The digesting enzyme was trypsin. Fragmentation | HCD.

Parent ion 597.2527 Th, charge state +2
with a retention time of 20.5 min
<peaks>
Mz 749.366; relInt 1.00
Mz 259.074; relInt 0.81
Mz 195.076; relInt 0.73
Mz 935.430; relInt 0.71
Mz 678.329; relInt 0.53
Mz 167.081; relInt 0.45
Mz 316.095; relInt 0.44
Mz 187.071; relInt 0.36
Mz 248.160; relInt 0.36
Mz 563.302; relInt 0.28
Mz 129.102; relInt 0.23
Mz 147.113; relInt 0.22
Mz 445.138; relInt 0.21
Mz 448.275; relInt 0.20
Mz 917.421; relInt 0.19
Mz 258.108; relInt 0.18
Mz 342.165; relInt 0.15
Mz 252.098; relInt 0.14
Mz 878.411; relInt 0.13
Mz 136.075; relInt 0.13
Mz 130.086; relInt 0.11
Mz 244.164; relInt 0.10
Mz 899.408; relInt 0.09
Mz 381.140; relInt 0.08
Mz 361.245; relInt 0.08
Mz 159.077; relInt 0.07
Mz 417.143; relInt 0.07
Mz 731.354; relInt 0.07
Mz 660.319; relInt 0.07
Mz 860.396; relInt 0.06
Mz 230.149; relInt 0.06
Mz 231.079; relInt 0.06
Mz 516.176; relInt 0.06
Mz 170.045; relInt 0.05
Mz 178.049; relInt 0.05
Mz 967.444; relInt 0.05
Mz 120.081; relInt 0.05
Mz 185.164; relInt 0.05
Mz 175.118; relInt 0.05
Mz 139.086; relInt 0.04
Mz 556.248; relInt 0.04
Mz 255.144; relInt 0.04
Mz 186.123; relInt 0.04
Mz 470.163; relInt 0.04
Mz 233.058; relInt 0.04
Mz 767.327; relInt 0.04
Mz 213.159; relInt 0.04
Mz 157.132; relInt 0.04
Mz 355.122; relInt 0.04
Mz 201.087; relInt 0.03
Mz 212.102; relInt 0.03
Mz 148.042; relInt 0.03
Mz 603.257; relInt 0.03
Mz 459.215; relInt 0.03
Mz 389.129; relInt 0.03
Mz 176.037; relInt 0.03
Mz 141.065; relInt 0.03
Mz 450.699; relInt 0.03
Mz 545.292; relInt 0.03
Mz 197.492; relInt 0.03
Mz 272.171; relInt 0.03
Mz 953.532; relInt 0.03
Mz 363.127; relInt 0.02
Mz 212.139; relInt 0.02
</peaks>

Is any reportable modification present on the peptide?
Yes, modified as follows: cyclisation to pyroglutamate on the N-terminus and oxidation on M2.

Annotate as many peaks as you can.
- y1 +K, 147.113
- y2 +T, 248.160
- y3 +L, 361.245
- y4 +S, 448.275
- y5 +D, 563.302
- y6 +D, 678.329
- y7 +A, 749.366
- y8 +E, 878.411
- y9 +G, 935.430
- b2 +[Gln->pyro-Glu]-QM[Oxidation], 259.074
- b3 +G, 316.095
- b4 +E, 445.138
- b5 +A, 516.176
- y1-18, 129.102
- y1-17, 130.086
- y2-18, 230.149
- y5-18, 545.292
- y6-18, 660.319
- y7-18, 731.354
- y8-18, 860.396
- y9-18, 917.421
- y9-18^2, 459.215
- b2-64, 195.076
- b3-64, 252.098
- b4-64, 381.140
- a2, 231.079
- a4, 417.143
- internal GE-28, 159.077
- internal GE, 187.071
- internal EA, 201.087
- internal GEA, 258.108
- internal ADDS, 389.129

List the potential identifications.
{"[Gln->pyro-Glu]-QM[Oxidation]GEADDSLTK": 0.99}